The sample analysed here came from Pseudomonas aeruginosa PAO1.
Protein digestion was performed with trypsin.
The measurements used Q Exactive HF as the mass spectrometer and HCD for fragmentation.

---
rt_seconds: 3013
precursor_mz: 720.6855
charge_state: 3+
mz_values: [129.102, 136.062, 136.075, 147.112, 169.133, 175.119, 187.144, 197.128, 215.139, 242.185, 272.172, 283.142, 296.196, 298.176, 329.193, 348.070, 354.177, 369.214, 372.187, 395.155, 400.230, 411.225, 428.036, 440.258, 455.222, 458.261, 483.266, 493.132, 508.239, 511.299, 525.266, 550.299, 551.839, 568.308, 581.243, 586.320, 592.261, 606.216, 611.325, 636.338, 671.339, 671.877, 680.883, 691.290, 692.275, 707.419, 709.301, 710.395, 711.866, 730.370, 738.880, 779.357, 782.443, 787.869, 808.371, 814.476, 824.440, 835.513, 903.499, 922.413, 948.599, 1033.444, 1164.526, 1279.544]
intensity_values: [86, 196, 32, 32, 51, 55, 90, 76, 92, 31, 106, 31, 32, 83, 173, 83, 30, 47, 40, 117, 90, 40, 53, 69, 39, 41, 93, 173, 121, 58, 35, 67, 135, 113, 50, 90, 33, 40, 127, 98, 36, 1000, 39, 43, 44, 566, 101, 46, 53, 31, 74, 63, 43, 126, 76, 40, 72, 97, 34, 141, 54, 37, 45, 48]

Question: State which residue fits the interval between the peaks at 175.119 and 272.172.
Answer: The interval measures 97.053 and matches proline (P), residue mass 97.053.

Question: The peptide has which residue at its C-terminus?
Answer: Arginine (R)

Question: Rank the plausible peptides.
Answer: LTTAAGAPVVDNQNVQT[Phospho]AGPR
Conf.: 0.99
Also possible: none

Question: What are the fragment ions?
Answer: y1 at 175.12 | a2 at 187.14 | b2-18 at 197.13 | b2 at 215.14 | y2 at 272.17 | internal PVV at 296.20 | b3-18 at 298.18 | y3 at 329.19 | b4-18 at 369.21 | y4 at 400.23 | internal PVVD at 411.23 | b5 at 458.26 | y5-98 at 483.27 | internal PVVDN at 525.27 | b7-18 at 568.31 | y5 at 581.24 | b7 at 586.32 | y6-98 at 611.33 | y6-18 at 691.29 | y6-17 at 692.28 | y6 at 709.30 | y7-98 at 710.40 | y14-98(2+) at 738.88 | y14-17(2+) at 779.36 | b9 at 782.44 | y14(2+) at 787.87 | y7 at 808.37 | y8-98 at 824.44 | y8 at 922.41 | y9-17 at 1033.44 | y11 at 1279.54

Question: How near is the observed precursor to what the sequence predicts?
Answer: Expected m/z 720.6863; deviation -1.2 ppm.

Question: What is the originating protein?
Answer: Catalase A (katA, O52762), residues 7 to 27.

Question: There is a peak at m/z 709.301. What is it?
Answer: At m/z 709.301 the ion is y6, which denotes the last 6 residues (QTAGPR), charge 1+.

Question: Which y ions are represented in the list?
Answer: y1, y2, y3, y4, y5, y6, y7, y8, y11 and y14.